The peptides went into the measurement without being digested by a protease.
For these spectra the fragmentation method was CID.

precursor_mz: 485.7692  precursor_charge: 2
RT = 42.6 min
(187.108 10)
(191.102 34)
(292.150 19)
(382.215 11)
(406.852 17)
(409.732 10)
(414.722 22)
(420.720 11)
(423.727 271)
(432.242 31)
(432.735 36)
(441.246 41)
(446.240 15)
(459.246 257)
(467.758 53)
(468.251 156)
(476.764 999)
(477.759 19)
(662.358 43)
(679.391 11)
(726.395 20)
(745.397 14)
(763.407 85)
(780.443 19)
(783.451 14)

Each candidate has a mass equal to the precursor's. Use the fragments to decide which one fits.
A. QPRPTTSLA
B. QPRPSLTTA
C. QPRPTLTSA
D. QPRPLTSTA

B - QPRPSLTTA. b and y ions matched in the spectrum: 2 for A, 6 for B, 2 for C and 4 for D.

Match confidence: 99%
Fragment annotation: 476.764 = p-H2O 2+ | 763.407 = b7-NH3 | 662.358 = b6-NH3 | 441.246 = b8 2+ | 432.735 = b8-NH3 2+ | 191.102 = y2 | 432.242 = b8-H2O 2+ | 292.150 = y3 | 780.443 = b7 | 679.391 = b6 | 382.215 = b3